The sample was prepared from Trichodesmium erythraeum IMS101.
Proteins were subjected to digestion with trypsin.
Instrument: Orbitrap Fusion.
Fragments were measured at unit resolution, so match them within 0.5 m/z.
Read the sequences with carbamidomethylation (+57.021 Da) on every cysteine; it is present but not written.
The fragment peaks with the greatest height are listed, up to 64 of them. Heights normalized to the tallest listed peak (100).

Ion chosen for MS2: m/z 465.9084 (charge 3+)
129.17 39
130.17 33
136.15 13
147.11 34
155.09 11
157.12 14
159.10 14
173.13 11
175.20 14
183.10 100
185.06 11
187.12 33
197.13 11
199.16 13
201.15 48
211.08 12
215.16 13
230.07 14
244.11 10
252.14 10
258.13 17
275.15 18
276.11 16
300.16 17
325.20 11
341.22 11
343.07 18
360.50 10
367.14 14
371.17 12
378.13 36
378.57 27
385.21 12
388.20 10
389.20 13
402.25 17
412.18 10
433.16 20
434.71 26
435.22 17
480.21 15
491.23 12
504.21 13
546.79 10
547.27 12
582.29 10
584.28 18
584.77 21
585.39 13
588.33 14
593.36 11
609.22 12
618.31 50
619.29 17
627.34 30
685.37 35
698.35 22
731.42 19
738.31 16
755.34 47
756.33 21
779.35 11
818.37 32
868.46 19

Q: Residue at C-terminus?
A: K, that is, lysine.

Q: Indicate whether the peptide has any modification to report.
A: None.

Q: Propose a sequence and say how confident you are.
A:
1. EVGELLHNDLEK, probability 99%

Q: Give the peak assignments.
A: 129.17 [y1-H2O] | 147.11 [y1] | 201.15 [a2] | 211.08 [b2-H2O] | 258.13 [a3 or y2-H2O] | 371.17 [y3-H2O or y9^3] | 378.13 [y6^2] | 389.20 [y3] | 434.71 [y7^2] | 491.23 [y8^2] | 504.21 [y4 or b9^2] | 584.28 [y10^2] | 618.31 [y5] | 619.29 [y5 isotope] | 755.34 [y6] | 756.33 [y6 isotope] | 868.46 [y7]